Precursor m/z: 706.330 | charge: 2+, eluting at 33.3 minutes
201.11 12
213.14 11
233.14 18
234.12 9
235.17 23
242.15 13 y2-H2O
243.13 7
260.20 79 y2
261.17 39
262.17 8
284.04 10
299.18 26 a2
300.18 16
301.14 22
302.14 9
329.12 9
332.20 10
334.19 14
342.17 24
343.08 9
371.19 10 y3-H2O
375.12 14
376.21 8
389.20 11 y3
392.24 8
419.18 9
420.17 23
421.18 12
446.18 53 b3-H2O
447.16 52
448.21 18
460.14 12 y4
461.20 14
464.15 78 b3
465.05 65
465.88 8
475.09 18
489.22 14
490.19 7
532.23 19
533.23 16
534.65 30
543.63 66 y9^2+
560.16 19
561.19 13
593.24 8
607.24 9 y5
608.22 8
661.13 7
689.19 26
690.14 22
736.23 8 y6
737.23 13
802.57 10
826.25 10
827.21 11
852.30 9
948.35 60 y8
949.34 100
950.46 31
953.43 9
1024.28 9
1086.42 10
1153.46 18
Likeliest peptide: YYHPDEFAELK (prob. 0.99)
Mods: none | Molecular formula: C67H90N14O20 | Calculated mass: 1410.6456 Da | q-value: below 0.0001 | Organism: Bacillus subtilis | Precursor neutral mass: 1410.645 Da

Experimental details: The sample under study is from Bacillus subtilis subsp. subtilis NCIB 3610 = ATCC 6051 = DSM 10. Experimental condition: strain: NCIB 3610; material: pellicle biofilm cells; time: 28 h. Proteins were subjected to digestion with trypsin. Fragmentation = HCD. Low-resolution MS/MS; allow 0.5 m/z on fragment masses.